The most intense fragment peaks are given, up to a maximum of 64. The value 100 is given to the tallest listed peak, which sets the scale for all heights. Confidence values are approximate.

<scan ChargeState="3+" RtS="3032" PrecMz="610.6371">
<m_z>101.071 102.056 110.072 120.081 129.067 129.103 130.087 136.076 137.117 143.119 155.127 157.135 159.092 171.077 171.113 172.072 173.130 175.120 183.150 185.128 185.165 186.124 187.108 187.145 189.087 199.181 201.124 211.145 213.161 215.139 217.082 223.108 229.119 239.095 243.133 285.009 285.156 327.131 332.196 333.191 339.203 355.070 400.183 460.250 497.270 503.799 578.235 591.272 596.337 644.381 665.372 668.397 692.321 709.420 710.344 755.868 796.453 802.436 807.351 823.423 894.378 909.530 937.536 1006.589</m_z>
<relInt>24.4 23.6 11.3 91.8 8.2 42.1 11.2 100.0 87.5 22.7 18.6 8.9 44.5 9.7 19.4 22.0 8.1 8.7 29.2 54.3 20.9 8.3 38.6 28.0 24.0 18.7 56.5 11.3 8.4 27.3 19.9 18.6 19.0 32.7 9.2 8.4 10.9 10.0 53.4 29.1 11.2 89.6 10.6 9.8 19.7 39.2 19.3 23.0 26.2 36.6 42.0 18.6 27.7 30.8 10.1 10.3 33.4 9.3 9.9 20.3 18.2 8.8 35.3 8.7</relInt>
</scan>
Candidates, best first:
1. TDLEK(+8.01)DIISDTSGDFR(+10.01) 99%
Modified residues: a heavy SILAC label on K5 and a heavy SILAC label on R16
Elemental formula: C64[13C]12H122N14[15N]6O31
Calculated monoisotopic mass: 1828.8810 Da
Precursor mass error: +4.6 ppm
Explained intensity: 23%
Bonds covered: 9 of 15
Observed mass: 1828.889 Da
Residues the ladder does not order: T1-D2, L3-D6, S12-D14
Peaks accounted for: immonium E at 102.056, immonium F at 120.081, y1 at 185.128, a2 at 189.087, b2 at 217.082, y2 at 332.196, b8-NH3^2+ at 460.250, y5 at 591.272, y6 at 692.321, b6 at 710.344, y7 at 807.351, b7 at 823.423, y8 at 894.378

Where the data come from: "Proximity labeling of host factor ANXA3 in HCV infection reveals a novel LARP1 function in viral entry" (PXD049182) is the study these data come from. Conditions of this sample: organism: Homo sapiens; hepatitis C virus; strain: Huh7.5; material: cell lysate streptavidin pull-down; extract: biotinylated proteins, streptavidin enrichment, in-gel trypsin digest. Proteolysis: trypsin. Fragmentation: HCD; instrument: Q Exactive.